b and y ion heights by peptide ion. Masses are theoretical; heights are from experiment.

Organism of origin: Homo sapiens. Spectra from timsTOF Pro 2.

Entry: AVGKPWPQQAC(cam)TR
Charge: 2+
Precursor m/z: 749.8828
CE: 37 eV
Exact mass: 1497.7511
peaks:
356.2292 <207>[b4]  635.2930 <377>[y5]
639.3613 <189>[b6]  763.3516 <999>[y6]
860.4043 <490>[y7]  1143.5364 <773>[y9]
1328.6528 <603>[y11]

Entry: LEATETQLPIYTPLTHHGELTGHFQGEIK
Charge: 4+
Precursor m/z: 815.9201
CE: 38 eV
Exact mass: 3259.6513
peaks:
314.1711 <544>[b3]  389.2395 <223>[y3]
415.2187 <214>[b4]  446.2609 <392>[y4]
544.2613 <330>[b5]  574.3195 <633>[y5]
645.3090 <89>[b6]  721.3879 <107>[y6]
773.3676 <223>[b7]  845.9185 <616>[y15++]
886.4517 <107>[b8]  902.4604 <357>[y16++]
950.9869 <669>[y17++]  983.5044 <214>[b9]
1001.5107 <437>[y18++]  1002.0153 <999>[b18++]
1016.5160 <89>[y9]  1083.0424 <223>[y19++]
1139.5844 <571>[y20++]  1188.1107 <446>[y21++]
1452.7230 <518>[y13]

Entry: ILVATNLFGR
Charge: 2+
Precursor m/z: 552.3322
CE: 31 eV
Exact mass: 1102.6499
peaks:
227.1754 <123>[b2]  232.1404 <88>[y2]
326.2438 <190>[b3]  379.2088 <210>[y3]
492.2929 <158>[y4]  606.3358 <335>[y5]
612.3715 <44>[b6]  707.3835 <525>[y6]
778.4206 <922>[y7]  877.4890 <999>[y8]
990.5731 <97>[y9]

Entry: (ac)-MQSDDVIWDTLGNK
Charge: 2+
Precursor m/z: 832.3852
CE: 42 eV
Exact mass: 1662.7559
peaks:
261.1557 <307>[y2]  302.1169 <688>[b2]
318.1772 <502>[y3]  389.1489 <260>[b3]
431.2613 <190>[y4]  504.1759 <562>[b4]
532.3090 <256>[y5]  619.2028 <780>[b5]
647.3359 <432>[y6]  718.2712 <441>[b6]
831.3553 <270>[b7]  833.4152 <999>[y7]
946.4993 <428>[y8]  1045.5676 <112>[y9]
1160.5946 <242>[y10]  1275.6216 <209>[y11]
1362.6536 <51>[y12]  1490.7122 <46>[y13]

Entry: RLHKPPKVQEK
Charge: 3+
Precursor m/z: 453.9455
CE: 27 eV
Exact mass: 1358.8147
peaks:
276.1554 <896>[y2]  316.7032 <672>[b5++]
413.2451 <344>[y7++]  477.2926 <947>[y8++]
478.8112 <861>[b8++]  503.2824 <827>[y4]
535.3463 <500>[b4]  542.8405 <413>[b9++]
607.3618 <362>[b10++]  631.3774 <190>[y5]
728.4301 <999>[y6]  729.4518 <172>[b6]
825.4829 <568>[y7]

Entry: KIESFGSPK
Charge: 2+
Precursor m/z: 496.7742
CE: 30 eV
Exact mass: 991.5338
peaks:
244.1656 <480>[y2]  388.2191 <260>[y4]
535.2875 <539>[y5]  622.3195 <220>[y6]
662.3508 <589>[b6]  749.3828 <500>[b7]
751.3621 <999>[y7]  864.4462 <240>[y8]

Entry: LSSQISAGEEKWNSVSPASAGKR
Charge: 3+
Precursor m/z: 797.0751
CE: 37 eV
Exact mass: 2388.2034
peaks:
343.7008 <505>[y7++]  360.2354 <242>[y3]
387.2169 <589>[y8++]  416.2140 <242>[b4]
436.7511 <273>[y9++]  480.2671 <568>[y10++]
518.3045 <231>[y5]  529.2980 <652>[b5]
537.2885 <789>[y11++]  589.3416 <484>[y6]
616.3301 <421>[b6]  630.3282 <536>[y12++]
686.3944 <967>[y7]  758.8970 <831>[y14++]
773.4265 <999>[y8]  851.9290 <547>[y16++]
852.4154 <358>[b16++]  872.4948 <116>[y9]
873.4312 <526>[b9]  887.4476 <536>[y17++]
930.9636 <484>[y18++]  959.5269 <284>[y10]
979.9763 <778>[b19++]  987.5056 <526>[y19++]
1051.5349 <242>[y20++]  1073.5698 <147>[y11]
1095.0509 <841>[y21++]  1259.6492 <252>[y12]
1430.6910 <116>[b13]

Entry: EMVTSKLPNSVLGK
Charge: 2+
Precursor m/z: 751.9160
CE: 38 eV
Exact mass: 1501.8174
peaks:
261.0904 <106>[b2]  317.2183 <691>[y3]
360.1588 <999>[b3]  461.2065 <117>[b4]
503.3188 <308>[y5]  548.2385 <340>[b5]
617.3617 <255>[y6]  676.3334 <425>[b6]
714.4145 <489>[y7]  789.4175 <648>[b7]
827.4985 <244>[y8]  886.4703 <106>[b8]
1042.6255 <425>[y10]  1087.5452 <351>[b10]
1143.6732 <446>[y11]  1186.6136 <351>[b11]
1242.7416 <117>[y12]  1299.6978 <542>[b12]

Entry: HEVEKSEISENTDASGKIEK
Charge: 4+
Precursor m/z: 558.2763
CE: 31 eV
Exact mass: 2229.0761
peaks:
267.1088 <474>[b2]  276.1554 <515>[y2]
331.1976 <949>[y6++]  366.1772 <212>[b3]
389.2395 <424>[y3]  420.1983 <454>[b7++]
476.7404 <555>[b8++]  495.2198 <232>[b4]
517.3344 <394>[y4]  520.2563 <565>[b9++]
531.7749 <999>[y10++]  574.3559 <454>[y5]
584.7776 <293>[b10++]  623.3148 <434>[b5]
639.8123 <919>[y12++]  641.7991 <656>[b11++]
661.3879 <868>[y6]  732.4250 <454>[y7]
839.3893 <111>[b7]  952.4734 <777>[b8]
1168.5481 <313>[b10]  1191.5852 <222>[y11]
1278.6172 <726>[y12]